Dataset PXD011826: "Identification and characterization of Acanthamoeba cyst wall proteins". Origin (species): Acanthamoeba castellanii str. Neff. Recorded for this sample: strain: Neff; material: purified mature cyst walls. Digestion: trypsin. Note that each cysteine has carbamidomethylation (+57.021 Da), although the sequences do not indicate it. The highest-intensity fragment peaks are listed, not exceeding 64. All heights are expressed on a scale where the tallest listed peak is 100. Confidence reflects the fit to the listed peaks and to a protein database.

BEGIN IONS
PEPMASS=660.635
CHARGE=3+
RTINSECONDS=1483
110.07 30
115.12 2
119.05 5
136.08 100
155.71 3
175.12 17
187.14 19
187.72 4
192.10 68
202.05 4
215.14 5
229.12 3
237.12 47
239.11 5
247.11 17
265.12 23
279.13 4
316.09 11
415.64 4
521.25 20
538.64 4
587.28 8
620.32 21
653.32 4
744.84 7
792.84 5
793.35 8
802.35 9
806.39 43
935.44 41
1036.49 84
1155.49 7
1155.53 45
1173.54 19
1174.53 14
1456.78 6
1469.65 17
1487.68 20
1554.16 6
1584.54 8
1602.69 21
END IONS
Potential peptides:
1) YTIDGEGAHTEWVSCVR (confidence 0.99)
Elemental formula: C85H126N24O29S
Protein: Guanine nucleotide-binding protein beta subunit, putative (ACA1_199990, L8H4P8)
Residues: 140-156
Organism: Acanthamoeba castellanii
Order not shown by the fragments: Y1-T2, G5-A8, S14-V16
Peak assignments:
immonium H: 110.07
immonium Y: 136.08
y1: 175.12
int(TI-CO): 187.14
int(TI): 215.14
int(ID): 229.12
a2: 237.12
int(HT): 239.11
b2-H2O: 247.11
b2: 265.12
y4: 521.25
y9^2: 587.28
y5: 620.32
y14-H2O^2: 792.84
y6: 806.39
y7: 935.44
y8: 1036.49
y9-H2O: 1155.53
y9: 1173.54
y13-H2O: 1469.65
y13: 1487.68
y14: 1602.69